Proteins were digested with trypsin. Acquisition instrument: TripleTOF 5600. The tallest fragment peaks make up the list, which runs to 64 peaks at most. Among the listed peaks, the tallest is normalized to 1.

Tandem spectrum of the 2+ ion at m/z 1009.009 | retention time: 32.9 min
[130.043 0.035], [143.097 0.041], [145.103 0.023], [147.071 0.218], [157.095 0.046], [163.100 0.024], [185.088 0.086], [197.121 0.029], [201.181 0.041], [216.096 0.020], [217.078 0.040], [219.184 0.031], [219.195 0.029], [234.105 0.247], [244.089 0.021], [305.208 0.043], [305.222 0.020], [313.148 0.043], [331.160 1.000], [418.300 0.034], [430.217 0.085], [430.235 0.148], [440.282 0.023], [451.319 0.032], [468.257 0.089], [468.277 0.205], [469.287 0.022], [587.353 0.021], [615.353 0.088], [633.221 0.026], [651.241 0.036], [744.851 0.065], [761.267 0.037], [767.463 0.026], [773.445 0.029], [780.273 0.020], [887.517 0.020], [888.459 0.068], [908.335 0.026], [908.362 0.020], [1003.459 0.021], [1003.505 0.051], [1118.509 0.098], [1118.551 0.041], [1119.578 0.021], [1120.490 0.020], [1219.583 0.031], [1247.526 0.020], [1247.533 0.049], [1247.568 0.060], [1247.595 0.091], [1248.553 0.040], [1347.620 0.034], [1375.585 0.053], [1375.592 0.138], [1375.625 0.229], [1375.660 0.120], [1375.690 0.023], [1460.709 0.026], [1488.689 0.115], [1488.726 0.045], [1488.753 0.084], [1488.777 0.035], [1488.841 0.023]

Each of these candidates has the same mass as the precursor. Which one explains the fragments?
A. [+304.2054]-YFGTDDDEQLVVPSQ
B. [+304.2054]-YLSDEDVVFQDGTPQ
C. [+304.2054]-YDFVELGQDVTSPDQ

A, namely [+304.2054]-YFGTDDDEQLVVPSQ. Matched b and y ion counts: 10 for A, 1 for B and 1 for C.

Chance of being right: 99%
Marked peaks:
234.11 → y2
331.16 → y3
430.24 → y4
468.28 → b1
615.35 → b2
1003.46 → b6
1118.51 → b7
1247.53 → b8
1375.59 → b9
1488.69 → b10
216.10 → y2-H2O
217.08 → y2-NH3
313.15 → y3-H2O
440.28 → a1
587.35 → a2